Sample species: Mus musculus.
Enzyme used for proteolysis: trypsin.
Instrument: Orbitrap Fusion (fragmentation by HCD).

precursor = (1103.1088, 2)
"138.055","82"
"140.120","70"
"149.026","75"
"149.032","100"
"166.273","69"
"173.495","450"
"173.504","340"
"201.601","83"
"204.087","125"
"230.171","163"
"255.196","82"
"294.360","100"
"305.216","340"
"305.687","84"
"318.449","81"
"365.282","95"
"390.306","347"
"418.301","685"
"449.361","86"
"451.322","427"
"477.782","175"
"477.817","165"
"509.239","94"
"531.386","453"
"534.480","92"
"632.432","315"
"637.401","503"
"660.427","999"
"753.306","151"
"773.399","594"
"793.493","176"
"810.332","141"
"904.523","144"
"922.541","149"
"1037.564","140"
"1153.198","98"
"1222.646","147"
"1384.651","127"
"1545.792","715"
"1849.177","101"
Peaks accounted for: 451.322 (y1 +K[+304.2071]); 637.401 (y2 +W); 793.493 (y4 +GV); 922.541 (y5 +E); 1037.564 (y6 +D); 1222.646 (y8 +GQ); 1545.792 (y11 +PPE); 773.399 (y11++); 418.301 (b1 +[+304.2071]-I); 531.386 (b2 +L); 660.427 (b3 +E); 904.523 (y5-H2O); 390.306 (a1); 632.432 (a3); 509.239 (int. PPEGQ); 305.216 (whole tag)
Rank 1: [+304.2071]-ILEPPEGQDEGVWK[+304.2071] (firm)
Mods: a TMTpro tag on the N-terminus and a TMTpro tag on K14; Calculated mass: 2204.1974 Da; Error: +2.5 ppm; From protein: MOB-like protein phocein (Mob4, Q6PEB6); Protein positions: 57-70; Precursor neutral mass: 2204.203 Da